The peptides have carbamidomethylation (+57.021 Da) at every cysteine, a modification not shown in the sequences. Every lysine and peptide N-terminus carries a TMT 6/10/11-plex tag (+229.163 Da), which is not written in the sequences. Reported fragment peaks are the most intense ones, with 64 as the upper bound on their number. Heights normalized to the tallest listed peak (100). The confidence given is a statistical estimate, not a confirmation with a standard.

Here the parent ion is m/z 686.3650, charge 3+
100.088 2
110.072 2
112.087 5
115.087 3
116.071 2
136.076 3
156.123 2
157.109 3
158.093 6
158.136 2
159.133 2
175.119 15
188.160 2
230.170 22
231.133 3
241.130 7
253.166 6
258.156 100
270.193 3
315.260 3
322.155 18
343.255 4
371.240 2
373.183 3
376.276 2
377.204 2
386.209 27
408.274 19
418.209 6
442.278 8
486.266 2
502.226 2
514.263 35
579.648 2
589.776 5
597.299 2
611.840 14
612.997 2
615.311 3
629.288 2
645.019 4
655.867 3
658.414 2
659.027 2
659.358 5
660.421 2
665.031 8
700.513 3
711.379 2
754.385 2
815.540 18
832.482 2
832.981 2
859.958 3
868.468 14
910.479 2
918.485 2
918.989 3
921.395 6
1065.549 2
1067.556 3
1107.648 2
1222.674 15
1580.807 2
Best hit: LKDYEDLREDM[Oxidation]R
Confidence: 0.99
Modifications: oxidation on M11; Theoretical neutral mass: 2056.0665 Da; Precursor error: +3.2 ppm; Matched intensity: 75%; Bond coverage: 7 of 11; Protein's organism: Mus musculus; Neutral mass: 2056.073 Da; Order not shown by the fragments: Y4-E5, L7-D10
Explained peaks: 112.087 (imm R-NH3) | 136.076 (imm Y) | 157.109 (y1-H2O) | 158.093 (y1-NH3) | 175.119 (y1) | 230.170 (cleaved tag) | 258.156 (y2-CH4SO) | 315.260 (a1) | 322.155 (y2) | 343.255 (b1) | 373.183 (y3-CH4SO) | 386.209 (y6-CH4SO^2+) | 408.274 (b3^2+) | 418.209 (y6^2+) | 502.226 (y4-CH4SO) | 514.263 (EDLR internal) | 611.840 (b6^2+) | 665.031 (p-CH4SO^3+) | 700.513 (b2) | 815.540 (b3) | 859.958 (b10-NH3^2+) | 868.468 (b10^2+) | 1107.648 (b5) | 1222.674 (b6)

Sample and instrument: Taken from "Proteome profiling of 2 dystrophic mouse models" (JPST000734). Organism(s): Mus musculus. Sample conditions: strain: C57BL/6 background; material: tibialis anterior muscle; health: mixed: healthy and Duchenne muscular dystrophy models; time: 16 weeks of age; multiplexed genotypes: wild type, mdx, mdx52 (3 mice each); fraction: IEF fraction 46. Proteins were cut into peptides with trypsin. The instrument was Q Exactive, and the fragmentation method was HCD.